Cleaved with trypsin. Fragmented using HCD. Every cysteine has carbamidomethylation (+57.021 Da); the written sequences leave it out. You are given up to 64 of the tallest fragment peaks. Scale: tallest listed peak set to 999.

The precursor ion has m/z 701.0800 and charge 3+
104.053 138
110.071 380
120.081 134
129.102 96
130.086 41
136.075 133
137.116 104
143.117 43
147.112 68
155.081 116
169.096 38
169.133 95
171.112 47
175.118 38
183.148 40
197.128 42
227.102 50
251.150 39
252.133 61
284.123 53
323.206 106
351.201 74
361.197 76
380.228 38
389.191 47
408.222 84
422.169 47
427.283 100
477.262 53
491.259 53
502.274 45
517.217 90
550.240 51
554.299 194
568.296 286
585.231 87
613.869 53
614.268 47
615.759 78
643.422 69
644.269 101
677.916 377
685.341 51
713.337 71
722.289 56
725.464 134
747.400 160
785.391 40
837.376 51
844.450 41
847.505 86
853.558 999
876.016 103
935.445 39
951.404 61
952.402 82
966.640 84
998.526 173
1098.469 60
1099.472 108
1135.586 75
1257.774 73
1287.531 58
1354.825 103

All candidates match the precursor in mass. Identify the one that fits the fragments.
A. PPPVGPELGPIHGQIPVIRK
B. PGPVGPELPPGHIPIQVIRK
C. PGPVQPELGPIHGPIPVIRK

Option B, PGPVGPELPPGHIPIQVIRK.

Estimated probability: 99%
Marked peaks:
110.071 → immonium H
129.102 → y1-H2O
130.086 → y1-NH3
147.112 → y1
155.081 → b2
169.133 → int(PV-CO)
197.128 → int(PV)
227.102 → int(PE)
251.150 → int(HI)
252.133 → b3
284.123 → int(GPE)
323.206 → a4
351.201 → b4
380.228 → a5
389.191 → int(PPGH)
408.222 → b5
427.283 → y7 2+
502.274 → int(PPGHI)
568.296 → b12 2+
643.422 → y5
677.916 → y12 2+
747.400 → b8
844.450 → b9
847.505 → y15 2+
853.558 → y7
876.016 → y16 2+
966.640 → y8
998.526 → b11
1135.586 → b12
1257.774 → y11
1354.825 → y12